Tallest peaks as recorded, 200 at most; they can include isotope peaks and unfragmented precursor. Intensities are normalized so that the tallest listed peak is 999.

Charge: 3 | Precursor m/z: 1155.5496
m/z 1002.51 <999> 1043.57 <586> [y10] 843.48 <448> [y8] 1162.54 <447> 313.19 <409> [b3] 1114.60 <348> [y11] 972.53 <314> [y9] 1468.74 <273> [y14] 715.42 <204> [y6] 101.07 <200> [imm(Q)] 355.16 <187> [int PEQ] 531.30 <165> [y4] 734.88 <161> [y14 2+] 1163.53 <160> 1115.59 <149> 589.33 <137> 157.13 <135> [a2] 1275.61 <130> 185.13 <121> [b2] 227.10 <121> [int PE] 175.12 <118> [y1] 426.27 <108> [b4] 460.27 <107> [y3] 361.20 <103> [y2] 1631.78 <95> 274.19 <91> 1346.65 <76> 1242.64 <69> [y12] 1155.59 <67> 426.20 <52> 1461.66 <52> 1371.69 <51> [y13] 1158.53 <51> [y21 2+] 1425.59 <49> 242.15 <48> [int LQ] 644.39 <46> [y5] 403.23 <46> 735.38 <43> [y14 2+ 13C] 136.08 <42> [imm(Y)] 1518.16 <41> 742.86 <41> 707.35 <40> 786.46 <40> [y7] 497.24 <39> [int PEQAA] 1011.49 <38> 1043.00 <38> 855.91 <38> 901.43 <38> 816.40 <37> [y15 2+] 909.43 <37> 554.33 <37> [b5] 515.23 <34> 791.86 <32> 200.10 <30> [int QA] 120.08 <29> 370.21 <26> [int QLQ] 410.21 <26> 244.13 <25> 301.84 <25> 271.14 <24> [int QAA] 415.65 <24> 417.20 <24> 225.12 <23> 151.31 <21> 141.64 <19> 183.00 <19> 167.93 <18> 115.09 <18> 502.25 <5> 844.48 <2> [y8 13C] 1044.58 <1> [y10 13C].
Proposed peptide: ALQLQGM(ox)YEVHVDSMDYPEQAAEGAALAVWR, 70% or ALQLQGMYEVHVDSM(ox)DYPEQAAEGAALAVWR, 30%

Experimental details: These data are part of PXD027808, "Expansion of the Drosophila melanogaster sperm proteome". Species sampled: Drosophila melanogaster. Peptides were generated by digestion with trypsin. The instrument used was Q Exactive.